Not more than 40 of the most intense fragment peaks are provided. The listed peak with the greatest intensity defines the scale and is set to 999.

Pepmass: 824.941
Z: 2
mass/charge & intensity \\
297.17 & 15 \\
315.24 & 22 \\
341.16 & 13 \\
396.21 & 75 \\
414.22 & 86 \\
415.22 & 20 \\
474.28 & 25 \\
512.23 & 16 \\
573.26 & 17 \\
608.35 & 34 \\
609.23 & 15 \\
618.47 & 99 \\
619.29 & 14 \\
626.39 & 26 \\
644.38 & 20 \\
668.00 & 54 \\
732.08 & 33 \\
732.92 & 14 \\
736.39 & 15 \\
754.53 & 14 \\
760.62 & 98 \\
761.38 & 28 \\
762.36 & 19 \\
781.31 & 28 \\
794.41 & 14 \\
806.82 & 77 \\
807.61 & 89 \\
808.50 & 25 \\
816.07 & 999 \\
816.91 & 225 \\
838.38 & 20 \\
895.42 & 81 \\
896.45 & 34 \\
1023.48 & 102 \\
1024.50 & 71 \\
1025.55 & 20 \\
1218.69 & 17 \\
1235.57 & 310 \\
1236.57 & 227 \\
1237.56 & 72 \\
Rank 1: EGKVPDKGGHAVGLER
ID confidence: very high
Modifications: none
Monoisotopic mass: 1647.8693 Da
Matched intensity: 78%
Bond coverage: 10 of 15
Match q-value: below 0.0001
Taxon: Magallana gigas
Precursor neutral mass: 1647.867 Da
Order not fixed by the main ion series: P5-D6, A11-V12, G13-R16
Ions assigned:
297.17  b3-H2O
315.24  b3
396.21  b4-H2O
414.22  b4
415.22  b4 M+1
474.28  y4
608.35  b6-H2O
618.47  y12²⁺
644.38  y6
668.00  y13²⁺
732.08  y14²⁺
736.39  b7-H2O
760.62  y15²⁺
781.31  y7
816.07  precursor-H2O²⁺
838.38  y8
895.42  y9
896.45  y9 M+1
1023.48  y10
1024.50  y10 M+1
1235.57  y12
1236.57  y12 M+1

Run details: Taxonomy: Magallana gigas. Conditions of this sample: material: gill mitochondria; extract: phosphoprotein-enriched mitochondrial proteins. Cleaved with trypsin. Expect fragment mass errors of up to 0.5 m/z.